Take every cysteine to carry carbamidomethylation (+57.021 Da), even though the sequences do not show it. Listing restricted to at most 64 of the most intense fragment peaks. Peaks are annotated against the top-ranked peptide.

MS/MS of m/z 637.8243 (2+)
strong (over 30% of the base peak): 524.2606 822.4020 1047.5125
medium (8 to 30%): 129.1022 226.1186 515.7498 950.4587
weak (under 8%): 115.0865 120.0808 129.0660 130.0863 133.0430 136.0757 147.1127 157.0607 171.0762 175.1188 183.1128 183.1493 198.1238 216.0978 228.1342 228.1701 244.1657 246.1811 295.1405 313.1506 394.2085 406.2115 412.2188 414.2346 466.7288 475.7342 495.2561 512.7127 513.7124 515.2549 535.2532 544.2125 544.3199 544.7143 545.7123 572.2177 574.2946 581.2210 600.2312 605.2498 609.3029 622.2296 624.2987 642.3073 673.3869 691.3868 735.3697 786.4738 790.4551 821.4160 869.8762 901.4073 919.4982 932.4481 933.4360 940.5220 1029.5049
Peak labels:
| m/z | ion |
|---|---|
| 147.1127 | y1 +K |
| 246.1811 | y2 +V |
| 406.2115 | y3 +C |
| 535.2532 | y4 +E |
| 735.3697 | y6 +VT |
| 822.4020 | y7 +S |
| 950.4587 | y8 +Q |
| 475.7342 | y8^2 |
| 1047.5125 | y9 +P |
| 524.2606 | y9^2 |
| 129.0660 | b2 +AG |
| 228.1342 | b3 +V |
| 129.1022 | y1-H2O |
| 130.0863 | y1-NH3 |
| 228.1701 | y2-H2O |
| 932.4481 | y8-H2O |
| 933.4360 | y8-NH3 |
| 466.7288 | y8-H2O^2 |
| 1029.5049 | y9-H2O |
| 515.2549 | y9-H2O^2 |
| 515.7498 | y9-NH3^2 |
| 198.1238 | PQ-CO internal |
| 216.0978 | QS internal |
| 226.1186 | PQ internal |
| 295.1405 | PQS-H2O internal |
| 313.1506 | PQS internal |
| 412.2188 | VPQS internal |
| 642.3073 | PQSVTE internal |
| 133.0430 | imm C(cam) |
Candidate sequences: {"AGVPQSVTECVK": 0.99}
Mods: only the fixed ones; Calculated mass: 1273.6336 Da; Precursor error: +0.3 ppm; Share of listed intensity explained: 81%; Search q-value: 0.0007; From protein: Poly(rC)-binding protein 1 (PCBP1, Q15365); Protein positions: 149-160; Species: Homo sapiens; Cleavage: one end was not made by the enzyme

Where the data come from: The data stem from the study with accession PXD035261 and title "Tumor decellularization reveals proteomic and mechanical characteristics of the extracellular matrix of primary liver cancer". The sample originates from Homo sapiens. Proteolytic enzyme: trypsin. The instrument was Orbitrap Fusion Lumos, and the fragmentation method was HCD.